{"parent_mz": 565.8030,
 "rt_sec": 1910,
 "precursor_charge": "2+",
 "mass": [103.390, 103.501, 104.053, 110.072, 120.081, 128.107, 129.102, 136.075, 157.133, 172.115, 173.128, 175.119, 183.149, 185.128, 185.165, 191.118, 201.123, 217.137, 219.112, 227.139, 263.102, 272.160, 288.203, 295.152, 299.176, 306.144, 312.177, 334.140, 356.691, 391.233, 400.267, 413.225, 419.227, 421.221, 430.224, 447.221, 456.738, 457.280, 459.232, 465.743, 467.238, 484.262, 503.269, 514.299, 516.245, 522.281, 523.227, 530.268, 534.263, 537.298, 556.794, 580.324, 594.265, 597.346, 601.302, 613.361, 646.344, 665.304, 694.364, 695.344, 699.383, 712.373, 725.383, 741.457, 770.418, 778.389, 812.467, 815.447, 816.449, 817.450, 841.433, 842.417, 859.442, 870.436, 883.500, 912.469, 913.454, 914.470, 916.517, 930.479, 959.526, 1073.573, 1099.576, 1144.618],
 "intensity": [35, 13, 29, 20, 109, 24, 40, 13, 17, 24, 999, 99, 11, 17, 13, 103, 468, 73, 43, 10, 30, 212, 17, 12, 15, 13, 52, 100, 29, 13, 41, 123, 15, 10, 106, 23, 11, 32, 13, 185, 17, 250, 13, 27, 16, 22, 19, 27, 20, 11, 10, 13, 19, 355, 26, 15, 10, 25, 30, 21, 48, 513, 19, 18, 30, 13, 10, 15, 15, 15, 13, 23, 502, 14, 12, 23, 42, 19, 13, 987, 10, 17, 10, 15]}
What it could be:
  SIAFDLATHR (very high, 99%)
Mods: none
Molecular formula: C50H79N15O15
Calculated monoisotopic mass: 1129.5880 Da
Precursor error: +3.0 ppm
Matched intensity: 86%
Bonds covered: 9 of 9
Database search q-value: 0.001
Protein: methylmalonyl-CoA mutase (Amuc_1983, B2UNS8)
Protein positions: 105-114
Protein's organism: Akkermansia muciniphila
Observed mass: 1129.591 Da
Termini: one end was not made by the enzyme
Marked peaks: 110.072 imm. H; 120.081 imm. F; 157.133 IA-CO internal; 173.128 a2; 175.119 y1; 185.128 IA internal; 191.118 AF-CO internal; 201.123 b2; 219.112 AF internal; 263.102 FD internal; 272.160 b3; 295.152 y2-NH3; 299.176 y5++; 312.177 y2; 334.140 AFD internal; 356.691 y6++; 391.233 a4; 413.225 y3; 419.227 b4; 421.221 y7-H2O++; 430.224 y7++; 447.221 IAFD internal; 456.738 y8-H2O++; 465.743 y8++; 467.238 y4-NH3; 484.262 y4; 516.245 b5-H2O; 522.281 y9++; 556.794 p-H2O++; 580.324 y5-NH3; 597.346 y5; 694.364 y6-H2O; 695.344 y6-NH3; 712.373 y6; 841.433 y7-H2O; 842.417 y7-NH3; 859.442 y7; 912.469 y8-H2O; 913.454 y8-NH3; 930.479 y8

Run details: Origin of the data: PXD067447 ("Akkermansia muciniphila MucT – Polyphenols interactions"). In terms of species, the sample is from Akkermansia muciniphila ATCC BAA-835. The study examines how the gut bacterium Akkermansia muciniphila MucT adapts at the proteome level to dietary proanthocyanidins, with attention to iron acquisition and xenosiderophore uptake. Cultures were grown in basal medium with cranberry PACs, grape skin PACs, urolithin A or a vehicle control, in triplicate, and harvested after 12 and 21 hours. Conditions of this sample: strain: MucT (ATCC BAA-835); material: cells; medium: basal medium; treatment: vehicle control; time: 12 h. Protease for the digest: trypsin. Instrument: Orbitrap Exploris 480; fragmentation: HCD.